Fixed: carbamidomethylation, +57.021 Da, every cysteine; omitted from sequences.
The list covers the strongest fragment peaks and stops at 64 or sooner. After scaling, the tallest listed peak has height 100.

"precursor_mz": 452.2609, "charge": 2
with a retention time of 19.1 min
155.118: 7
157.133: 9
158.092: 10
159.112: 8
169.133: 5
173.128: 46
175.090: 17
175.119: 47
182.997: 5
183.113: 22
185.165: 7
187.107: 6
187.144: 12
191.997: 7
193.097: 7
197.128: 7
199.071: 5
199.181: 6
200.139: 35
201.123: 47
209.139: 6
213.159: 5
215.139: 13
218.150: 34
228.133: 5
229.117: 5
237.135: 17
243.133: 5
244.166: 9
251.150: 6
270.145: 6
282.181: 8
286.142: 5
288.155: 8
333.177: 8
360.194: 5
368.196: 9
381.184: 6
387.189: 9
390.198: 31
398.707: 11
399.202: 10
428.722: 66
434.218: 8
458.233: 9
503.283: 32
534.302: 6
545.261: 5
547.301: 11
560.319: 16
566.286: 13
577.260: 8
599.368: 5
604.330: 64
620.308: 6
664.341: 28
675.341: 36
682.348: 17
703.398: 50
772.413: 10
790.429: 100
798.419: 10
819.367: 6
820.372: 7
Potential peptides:
* ISVTLGDAK, 99%
Precursor mass error: -0.1 ppm; Bonds covered: 7 of 8; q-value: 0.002; Precursor neutral mass: 902.507 Da; Order not fixed by the main ion series: A8-K9
Peak annotations: 790.429 (y8), 604.330 (y6), 703.398 (y7), 201.123 (b2), 173.128 (a2), 200.139 (y2-H2O), 218.150 (y2), 503.283 (y5), 390.198 (y4), 183.113 (b2-H2O), 215.139 (int. TL), 187.144 (int. TL-CO), 772.413 (y8-H2O), 387.189 (int. TLGD), 159.112 (int. SV-CO), 288.155 (int. SVT), 282.181 (b3-H2O), 333.177 (y3), 197.128 (int. TL-H2O), 187.107 (int. SV), 270.145 (int. SVT-H2O), 286.142 (int. LGD)

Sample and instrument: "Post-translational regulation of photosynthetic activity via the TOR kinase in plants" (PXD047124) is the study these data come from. Sample origin: Nicotiana benthamiana. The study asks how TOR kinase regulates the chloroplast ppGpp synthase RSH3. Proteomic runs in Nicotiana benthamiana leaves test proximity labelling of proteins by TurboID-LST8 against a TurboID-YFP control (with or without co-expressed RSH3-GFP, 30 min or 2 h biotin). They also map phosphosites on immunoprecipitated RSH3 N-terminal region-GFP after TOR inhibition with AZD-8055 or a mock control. Conditions of this sample: material: leaf. Digest: trypsin. Fragmentation was carried out by HCD, with Q Exactive as the instrument.